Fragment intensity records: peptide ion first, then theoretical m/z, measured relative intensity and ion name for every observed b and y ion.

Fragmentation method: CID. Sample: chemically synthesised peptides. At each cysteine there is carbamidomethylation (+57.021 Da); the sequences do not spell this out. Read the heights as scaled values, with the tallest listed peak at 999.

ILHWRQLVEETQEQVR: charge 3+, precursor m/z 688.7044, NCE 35
227.175 40 b2
266.148 5 y4²⁺
274.187 38 y2
330.177 46 y5²⁺
353.711 31 b5²⁺
364.234 141 b3
402.246 108 y3
417.740 146 b6²⁺
445.222 22 y7²⁺
474.282 413 b7²⁺
509.744 95 y8²⁺
523.817 628 b8²⁺
531.289 315 y4
550.314 94 b4
559.278 113 y9²⁺
588.338 461 b9²⁺
615.820 89 y10²⁺
652.859 670 b10²⁺
659.347 315 y5
679.849 999 y11²⁺
703.383 248 b11²⁺
706.415 62 b5
760.395 306 y6
767.412 188 b12²⁺
831.934 154 b13²⁺
834.473 67 b6
850.939 938 y13²⁺
889.437 249 y7
895.963 165 b14²⁺
919.469 761 y14²⁺
945.497 253 b15²⁺
947.557 126 b7
976.011 101 y15²⁺
1018.480 503 y8
1046.626 182 b8
1117.548 164 y9
1175.668 38 b9
1230.632 80 y10
1304.711 30 b10
1358.691 4 y11
1405.759 4 b11

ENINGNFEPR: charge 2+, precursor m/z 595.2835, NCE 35
175.119 27 y1
244.093 101 b2
272.172 999 y2
331.666 1 y5²⁺
357.177 68 b3
360.177 1 y6²⁺
401.214 534 y3
417.199 26 y7²⁺
471.220 46 b4
473.741 75 y8²⁺
528.241 28 b5
530.762 40 y9²⁺
548.283 278 y4
642.284 26 b6
662.326 135 y5
719.347 436 y6
789.353 58 b7
833.390 522 y7
918.395 147 b8
946.474 152 y8
1015.448 6 b9
1060.517 1 y9

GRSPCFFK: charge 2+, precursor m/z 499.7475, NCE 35
147.113 150 y1
214.130 69 b2
294.181 253 y2
301.144 73 y4²⁺
301.162 73 b3
349.670 14 y5²⁺
353.160 103 b6²⁺
393.186 21 y6²⁺
398.215 11 b4
426.695 138 b7²⁺
471.237 260 y7²⁺
558.245 242 b5
601.280 48 y4
698.333 133 y5
705.314 770 b6
785.365 200 y6
852.382 999 b7

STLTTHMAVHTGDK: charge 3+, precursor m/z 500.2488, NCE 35
147.113 8 y1
160.084 2 y3²⁺
189.087 104 b2
210.608 1 y4²⁺
262.140 3 y2
279.138 32 y5²⁺
302.171 22 b3
319.161 11 y3
321.166 3 b6²⁺
328.672 14 y6²⁺
364.190 14 y7²⁺
403.219 22 b4
420.209 51 y4
422.205 15 b8²⁺
429.711 76 y8²⁺
471.739 106 b9²⁺
498.240 1 y9²⁺
540.269 57 b10²⁺
548.764 107 y10²⁺
557.268 52 y5
590.793 77 b11²⁺
599.288 416 y11²⁺
641.325 17 b6
655.830 843 y12²⁺
656.336 999 y6
676.817 90 b13²⁺
706.354 67 y13²⁺
727.373 49 y7
772.366 6 b7
843.403 13 b8
858.414 30 y8
942.471 15 b9
995.473 6 y9
1096.520 1 y10
1197.568 1 y11

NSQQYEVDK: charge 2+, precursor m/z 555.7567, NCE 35
202.082 207 b2
262.140 35 y2
327.161 10 y5²⁺
330.141 175 b3
361.208 53 y3
391.190 3 y6²⁺
455.219 397 y7²⁺
458.199 8 b4
490.251 186 y4
498.735 519 y8²⁺
621.263 7 b5
653.314 262 y5
750.305 8 b6
781.373 999 y6
849.374 6 b7
909.431 847 y7
964.401 148 b8
996.463 42 y8

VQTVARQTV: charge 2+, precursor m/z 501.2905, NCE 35
219.134 68 y2
228.134 450 b2
252.150 1 y4²⁺
287.669 1 y5²⁺
328.198 4 b6²⁺
329.182 165 b3
337.203 8 y6²⁺
347.193 25 y3
387.727 14 y7²⁺
392.227 28 b7²⁺
442.751 565 b8²⁺
451.756 79 y8²⁺
499.287 1 b5
503.294 50 y4
574.331 381 y5
655.389 90 b6
673.399 288 y6
774.447 999 y7
783.447 115 b7
884.495 25 b8
902.505 9 y8

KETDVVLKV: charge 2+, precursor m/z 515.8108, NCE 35
237.613 1 b4²⁺
246.181 193 y2
258.145 31 b2
279.205 1 y5²⁺
287.148 2 b5²⁺
336.682 2 b6²⁺
336.718 2 y6²⁺
359.193 157 b3
359.265 157 y3
387.242 11 y7²⁺
393.224 9 b7²⁺
457.271 149 b8²⁺
458.334 116 y4
474.219 170 b4
557.402 212 y5
573.288 102 b5
672.356 359 b6
672.429 359 y6
773.477 223 y7
785.440 999 b7
902.519 361 y8
913.535 122 b8

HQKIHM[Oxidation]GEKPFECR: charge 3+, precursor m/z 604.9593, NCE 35
175.119 34 y1
197.614 3 b3²⁺
254.156 9 b4²⁺
266.125 201 b2
322.685 6 b5²⁺
335.150 397 y2
394.220 22 b3
396.203 73 b6²⁺
418.708 74 y6²⁺
424.713 38 b7²⁺
464.192 62 y3
489.235 230 b8²⁺
507.304 134 b4
511.740 80 y8²⁺
585.258 170 y9²⁺
611.261 23 y4
644.363 93 b5
653.787 125 y10²⁺
675.343 63 b11²⁺
708.313 836 y5
710.329 290 y11²⁺
739.864 406 b12²⁺
774.377 999 y12²⁺
791.398 44 b6
836.408 119 y6
838.406 379 y13²⁺
848.420 40 b7
965.451 29 y7
977.462 51 b8
1022.472 58 y8
1105.557 24 b9
1169.508 8 y9
1419.651 7 y11

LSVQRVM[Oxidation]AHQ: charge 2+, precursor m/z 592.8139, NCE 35
201.123 13 b2
284.135 135 y2
300.192 3 b3
301.142 1 y5²⁺
342.214 1 b6²⁺
355.172 114 y3
379.192 8 y6²⁺
415.731 2 b7²⁺
428.250 24 b4
443.222 59 y7²⁺
451.250 8 b8²⁺
492.756 205 y8²⁺
502.208 109 y4
519.779 999 b9²⁺
536.272 163 y9²⁺
584.352 905 b5
601.276 34 y5
683.420 163 b6
757.377 71 y6
830.455 299 b7
885.436 71 y7
901.492 385 b8
984.504 29 y8
1038.551 349 b9
1071.536 5 y9

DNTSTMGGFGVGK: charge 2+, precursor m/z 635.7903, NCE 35
204.134 274 y2
230.077 155 b2
303.203 104 y3
311.171 24 y7²⁺
331.125 193 b3
360.224 264 y4
418.157 94 b4
427.215 11 y9²⁺
507.293 146 y5
519.205 84 b5
521.255 148 y11²⁺
564.314 326 y6
578.277 75 y12²⁺
621.336 999 y7
650.245 90 b6
707.266 58 b7
752.376 615 y8
764.288 33 b8
853.424 571 y9
911.356 113 b9
940.456 581 y10
968.378 61 b10
1041.503 299 y11
1067.446 537 b11
1124.468 92 b12

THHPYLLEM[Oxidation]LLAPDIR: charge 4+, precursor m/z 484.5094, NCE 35
158.413 4 b4³⁺
175.119 16 y1
202.119 2 y3²⁺
212.768 18 b5³⁺
237.116 4 b4²⁺
239.114 8 b2
250.462 130 b6³⁺
250.645 130 y4²⁺
286.164 65 y5²⁺
288.157 104 b7³⁺
288.203 104 y2
331.171 7 b8³⁺
342.706 27 y6²⁺
375.190 8 b6²⁺
376.173 27 b3
380.183 77 b9³⁺
399.248 41 y7²⁺
403.230 26 y3
417.878 191 b10³⁺
431.732 17 b7²⁺
472.765 26 y8²⁺
473.226 47 b4
479.252 9 b12³⁺
496.253 14 b8²⁺
500.283 523 y4
549.945 16 b14³⁺
566.308 3 y14³⁺
569.771 238 b9²⁺
571.320 582 y5
587.640 12 b15³⁺
626.313 999 b10²⁺
636.289 6 b5
650.371 4 y11²⁺
682.855 372 b11²⁺
684.404 168 y6
718.374 208 b12²⁺
731.902 1 y12²⁺
749.373 1 b6
780.429 2 y13²⁺
797.488 34 y7
862.457 1 b7
917.488 1 y15²⁺